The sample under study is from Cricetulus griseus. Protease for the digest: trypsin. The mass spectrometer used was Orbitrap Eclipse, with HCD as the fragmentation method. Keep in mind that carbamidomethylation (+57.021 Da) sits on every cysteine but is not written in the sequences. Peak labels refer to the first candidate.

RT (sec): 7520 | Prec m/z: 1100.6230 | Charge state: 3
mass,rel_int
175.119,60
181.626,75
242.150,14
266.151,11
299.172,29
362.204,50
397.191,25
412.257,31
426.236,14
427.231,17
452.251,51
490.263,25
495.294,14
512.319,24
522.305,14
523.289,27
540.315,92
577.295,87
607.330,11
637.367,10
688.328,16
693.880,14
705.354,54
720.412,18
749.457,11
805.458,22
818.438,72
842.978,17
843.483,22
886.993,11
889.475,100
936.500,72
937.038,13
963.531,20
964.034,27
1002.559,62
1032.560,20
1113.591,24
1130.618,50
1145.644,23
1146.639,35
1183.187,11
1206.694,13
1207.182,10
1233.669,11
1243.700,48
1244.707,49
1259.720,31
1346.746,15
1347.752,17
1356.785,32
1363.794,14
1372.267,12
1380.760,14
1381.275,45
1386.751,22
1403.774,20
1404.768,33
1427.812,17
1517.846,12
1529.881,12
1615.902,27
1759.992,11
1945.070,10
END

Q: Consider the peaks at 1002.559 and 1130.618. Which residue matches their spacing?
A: For a gap of 128.059, the match is glutamine (Q), with residue mass 128.059.

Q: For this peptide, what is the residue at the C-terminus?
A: The residue is lysine (K).

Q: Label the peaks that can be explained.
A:
y3 +SQK	362.20
y4 +Q	490.26
y5 +S	577.30
y6 +Q	705.35
y7 +L	818.44
y8 +A	889.48
y9 +L	1002.56
y10 +Q	1130.62
y11 +L	1243.70
y12 +L	1356.79
y13 +A	1427.81
y15 +ST	1615.90
y27^2+	1380.76
b3 +QGL	299.17
b4 +L	412.26
b6 +GA	540.32
b7 +P	637.37
b9 +PA	805.46
b10 +M	936.50
b12 +PL	1146.64
b13 +L	1259.72
b14 +S	1346.75
b15 +G	1403.77
y6-17	688.33
y10-17	1113.59
y27-17^2+	1372.27
b5-17	452.25
b6-18	522.31
b6-17	523.29
b15-17	1386.75
a6	512.32
LQ internal	242.15
APP internal	266.15
PPAM internal	397.19
PPAMPL internal	607.33
y11 isotope	1244.71
b14 isotope	1347.75
b15 isotope	1404.77

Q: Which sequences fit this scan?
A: QGLLGAPPAMPLLSGPALSTALLQLALQSQSQK
Certainty: 0.99

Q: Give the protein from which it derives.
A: Ribonucleoprotein PTB-binding 1 (I79_005885, G3H6D0), residues 359 to 391; it is shared, with other genes numbering 2.

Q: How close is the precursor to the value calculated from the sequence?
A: Error in ppm: +4.5 (calculated m/z 1100.6180).

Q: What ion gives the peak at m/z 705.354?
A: Assignment for m/z 705.354: y6, i.e. the last 6 residues (QSQSQK), charge 1+.

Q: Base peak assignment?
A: The peak at m/z 889.475 is assigned to y8, which represents the last 8 residues (ALQSQSQK), charge 1+.